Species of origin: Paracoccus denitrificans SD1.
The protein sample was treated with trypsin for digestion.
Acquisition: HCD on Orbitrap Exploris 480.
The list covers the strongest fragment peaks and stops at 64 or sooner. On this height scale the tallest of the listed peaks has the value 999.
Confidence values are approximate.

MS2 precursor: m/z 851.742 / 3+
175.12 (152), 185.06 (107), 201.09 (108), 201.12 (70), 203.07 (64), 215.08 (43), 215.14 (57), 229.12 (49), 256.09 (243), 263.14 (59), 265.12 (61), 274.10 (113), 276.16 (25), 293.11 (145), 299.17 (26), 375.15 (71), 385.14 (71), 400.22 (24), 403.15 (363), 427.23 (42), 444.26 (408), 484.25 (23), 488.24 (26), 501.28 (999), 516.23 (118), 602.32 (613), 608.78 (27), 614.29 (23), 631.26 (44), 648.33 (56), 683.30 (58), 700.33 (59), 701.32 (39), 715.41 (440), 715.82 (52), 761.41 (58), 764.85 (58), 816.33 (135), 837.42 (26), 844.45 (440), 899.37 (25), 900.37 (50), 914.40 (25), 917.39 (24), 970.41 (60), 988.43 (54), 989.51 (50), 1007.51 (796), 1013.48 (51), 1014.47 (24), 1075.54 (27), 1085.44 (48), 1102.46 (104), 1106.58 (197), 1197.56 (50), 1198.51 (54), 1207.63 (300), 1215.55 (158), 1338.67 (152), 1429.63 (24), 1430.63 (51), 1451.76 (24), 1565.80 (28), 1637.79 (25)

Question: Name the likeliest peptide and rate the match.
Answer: DSAEIDNATANLMTVYELTGPATR
Conf.: very high

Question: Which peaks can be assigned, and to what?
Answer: 501.28 = y5 | 1007.51 = y9 | 602.32 = y6 | 715.41 = y7 | 844.45 = y8 | 444.26 = y4 | 403.15 = b4 | 1207.63 = y11 | 256.09 = b3-H2O | 1106.58 = y10 | 1215.55 = b12 | 175.12 = y1 | 1338.67 = y12 | 293.11 = int(YE) | 816.33 = b8 | 516.23 = b5 | 274.10 = b3 | 201.09 = int(AE) | 185.06 = b2-H2O | 1102.46 = b11 | 385.14 = b4-H2O | 375.15 = a4 | 201.12 = int(TV) | 203.07 = b2 | 265.12 = int(YE-CO) | 970.41 = b10-H2O | 263.14 = int(VY) | 215.14 = int(LT) | 1198.51 = b12-NH3 | 989.51 = y9-H2O | 229.12 = int(ID) | 1085.44 = b11-NH3 | 631.26 = b6 | 427.23 = y4-NH3 | 1565.80 = y14 | 299.17 = int(ANL) | 488.24 = a5 | 276.16 = y2 | 899.37 = b9-H2O | 1451.76 = y13 | 400.22 = int(TANL) | 1429.63 = b14-H2O | 484.25 = y5-NH3

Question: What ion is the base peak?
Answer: m/z 501.28 is due to y5, that is, the last 5 residues (GPATR), charge 1+.

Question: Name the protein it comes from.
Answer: Cobyrinic acid a,c-diamide synthase (Pden_5035, A1BC51), residues 337 to 360.

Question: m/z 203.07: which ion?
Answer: The annotation at m/z 203.07 is b2, which stands for the first 2 residues (DS), charge 1+.

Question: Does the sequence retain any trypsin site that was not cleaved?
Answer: Count: 0.